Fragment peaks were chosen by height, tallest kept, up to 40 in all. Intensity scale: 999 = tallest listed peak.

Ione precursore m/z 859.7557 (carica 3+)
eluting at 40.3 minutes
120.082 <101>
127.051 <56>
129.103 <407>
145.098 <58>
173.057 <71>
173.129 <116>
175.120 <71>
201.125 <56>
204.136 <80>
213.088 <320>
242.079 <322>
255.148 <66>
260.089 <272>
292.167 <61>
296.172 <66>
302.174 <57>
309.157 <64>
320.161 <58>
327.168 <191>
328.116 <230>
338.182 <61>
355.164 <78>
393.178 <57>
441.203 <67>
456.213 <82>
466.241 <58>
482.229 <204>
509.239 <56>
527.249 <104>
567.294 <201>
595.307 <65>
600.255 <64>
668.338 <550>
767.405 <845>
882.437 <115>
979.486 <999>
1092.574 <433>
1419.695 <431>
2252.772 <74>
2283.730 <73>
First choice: GDSLTAGNGIGSKPDDLPDVTTQYR (99%)
Mass error: +3.8 ppm; Bond coverage: 12 of 24; Protein: Phospholipase B1, membrane-associated (PLB1, Q6P1J6); Protein's organism: Homo sapiens; Observed mass: 2576.245 Da
Annotation:
- 173.057: b2
- 173.129: int. SL-CO
- 175.120: y1
- 201.125: int. SL
- 213.088: int. PD
- 242.079: b3-H2O
- 260.089: b3
- 302.174: int. SLT
- 328.116: int. PDD
- 338.182: y2
- 355.164: b4-H2O
- 393.178: int. TQY
- 441.203: int. PDDL
- 456.213: b5-H2O
- 466.241: y3
- 527.249: b6-H2O
- 567.294: y4
- 595.307: y10-H2O++
- 668.338: y5
- 767.405: y6
- 882.437: y7
- 979.486: y8
- 1092.574: y9
- 1419.695: y12

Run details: The sample analysed here came from Homo sapiens. Spectra were acquired by HCD fragmentation.